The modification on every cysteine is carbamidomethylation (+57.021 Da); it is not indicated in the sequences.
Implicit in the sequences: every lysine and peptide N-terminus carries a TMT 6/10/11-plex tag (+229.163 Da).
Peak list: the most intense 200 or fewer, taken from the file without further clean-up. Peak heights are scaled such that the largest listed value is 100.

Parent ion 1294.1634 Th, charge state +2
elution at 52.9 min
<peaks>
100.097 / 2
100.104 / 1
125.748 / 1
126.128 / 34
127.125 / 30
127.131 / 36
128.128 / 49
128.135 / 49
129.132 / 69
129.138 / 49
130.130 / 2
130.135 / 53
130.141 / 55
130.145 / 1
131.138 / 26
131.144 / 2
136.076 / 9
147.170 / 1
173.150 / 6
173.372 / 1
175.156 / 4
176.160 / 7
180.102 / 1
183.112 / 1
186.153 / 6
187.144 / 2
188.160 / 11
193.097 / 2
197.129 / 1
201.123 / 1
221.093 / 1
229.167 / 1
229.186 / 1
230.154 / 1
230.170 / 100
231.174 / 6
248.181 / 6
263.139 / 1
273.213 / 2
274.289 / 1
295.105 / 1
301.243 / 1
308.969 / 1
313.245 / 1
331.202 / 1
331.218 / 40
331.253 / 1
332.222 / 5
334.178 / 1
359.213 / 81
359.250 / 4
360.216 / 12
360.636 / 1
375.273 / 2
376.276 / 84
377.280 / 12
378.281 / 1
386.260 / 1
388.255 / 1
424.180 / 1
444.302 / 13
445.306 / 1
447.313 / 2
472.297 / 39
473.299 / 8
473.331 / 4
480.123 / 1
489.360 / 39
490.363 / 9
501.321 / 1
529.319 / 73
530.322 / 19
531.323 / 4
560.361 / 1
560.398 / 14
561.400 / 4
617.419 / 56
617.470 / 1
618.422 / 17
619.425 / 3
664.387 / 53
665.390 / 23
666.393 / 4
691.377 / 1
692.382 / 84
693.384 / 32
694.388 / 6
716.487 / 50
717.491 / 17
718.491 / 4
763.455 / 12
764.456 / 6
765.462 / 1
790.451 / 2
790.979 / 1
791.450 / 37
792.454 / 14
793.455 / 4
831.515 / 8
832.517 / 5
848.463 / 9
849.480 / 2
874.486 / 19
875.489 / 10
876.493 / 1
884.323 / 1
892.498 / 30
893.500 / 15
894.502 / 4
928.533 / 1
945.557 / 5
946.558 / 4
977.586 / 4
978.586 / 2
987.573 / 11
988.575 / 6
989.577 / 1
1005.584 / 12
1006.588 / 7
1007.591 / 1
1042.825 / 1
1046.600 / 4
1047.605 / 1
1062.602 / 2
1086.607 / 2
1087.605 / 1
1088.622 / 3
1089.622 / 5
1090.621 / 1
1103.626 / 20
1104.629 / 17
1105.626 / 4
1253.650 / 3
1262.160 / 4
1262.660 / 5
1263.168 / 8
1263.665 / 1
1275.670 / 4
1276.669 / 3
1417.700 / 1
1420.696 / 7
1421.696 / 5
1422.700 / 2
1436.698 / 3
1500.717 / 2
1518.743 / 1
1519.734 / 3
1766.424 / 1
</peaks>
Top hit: ELGYVTLM[Oxidation]CGDGTNDVGALK
Chance of being right: 99%
Chemical formula: C105[13C]8H185N25[15N]2O37S2
Theoretical neutral mass: 2586.3075 Da
Precursor error: +1.8 ppm
Matched intensity: 94%
Bonds covered: 17 of 19
Neutral mass: 2586.312 Da
Residues the ladder does not order: M8-C9, G10-D11
Peak annotations: 230.17 is whole tag; 376.28 is y1; 692.38 is b4; 359.21 is b1; 529.32 is b3; 129.13 is tag reporter; 617.42 is y4; 130.14 is tag reporter; 130.14 is tag reporter; 664.39 is a4; 716.49 is y5; 129.14 is tag reporter; 128.13 is tag reporter; 128.14 is tag reporter; 331.22 is a1; 472.30 is b2; 489.36 is y2; 791.45 is b5; 127.13 is tag reporter; 126.13 is tag reporter; 693.38 is b4 M+1; 127.13 is tag reporter; 892.50 is b6; 131.14 is tag reporter; 665.39 is a4 M+1; 1103.63 is y9; 874.49 is b6-H2O; 530.32 is b3 M+1; 618.42 is y4 M+1; 717.49 is y5 M+1; 1104.63 is y9 M+1; 893.50 is b6 M+1; 560.40 is y3; 792.45 is b5 M+1; 444.30 is a2; 763.46 is a5; 360.22 is b1 M+1; 377.28 is y1 M+1; 1005.58 is b7; 987.57 is b7-H2O; 875.49 is b6-H2O M+1; 136.08 is Imm-Y; 490.36 is y2 M+1; 831.52 is y6; 473.30 is b2 M+1; 1263.17 is prec-CH4SO 2+ M+2; 1006.59 is b7 M+1; 1420.70 is b11-CH4SO; 231.17 is whole tag M+1; 988.58 is b7-H2O M+1; 764.46 is a5 M+1; 694.39 is b4 M+2; 945.56 is y7; 332.22 is a1 M+1; 1421.70 is b11-CH4SO M+1; 1262.66 is prec-CH4SO 2+ M+1; 832.52 is y6 M+1; 718.49 is y5 M+2; 1262.16 is prec-CH4SO 2+; 359.25 is y1-NH3; 793.46 is b5 M+2; 561.40 is y3 M+1; 531.32 is b3 M+2; 894.50 is b6 M+2; 666.39 is a4 M+2; 1105.63 is y9 M+2; 946.56 is y7 M+1; 977.59 is a7; 1046.60 is y8; 1275.67 is y11; 1276.67 is y11 M+1; 619.43 is y4 M+2; 1088.62 is b8-CH4SO; 1422.70 is b11-CH4SO M+2; 131.14 is tag reporter; 130.13 is tag reporter; 193.10 is int. GY-CO; 978.59 is a7 M+1; 1086.61 is y9-NH3; 1263.67 is prec-CH4SO 2+ M+3; 876.49 is b6-H2O M+2; 445.31 is a2 M+1; 480.12 is int. M[Oxidation]CGD; 1007.59 is b7 M+2; 989.58 is b7-H2O M+2; 1518.74 is y13-CH4SO; 183.11 is int. VT-H2O; 1417.70 is y12-H2O; 221.09 is int. GY; 501.32 is a3; 378.28 is y1 M+2; 1087.61 is y9-NH3 M+1; 201.12 is int. VT; 928.53 is y7-NH3; 1047.61 is y8 M+1; 765.46 is a5 M+2; 334.18 is int. LGY; 263.14 is int. YV; 130.15 is tag reporter

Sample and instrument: Organism: Mus musculus. Sample details: strain: C57BL/6 background; material: tibialis anterior muscle; health: mixed: healthy and Duchenne muscular dystrophy models; multiplexed genotypes: wild type, mdx, mdx52 (3 mice each); fraction: IEF fraction 13. Digestion protease: trypsin. Acquisition: HCD on Q Exactive.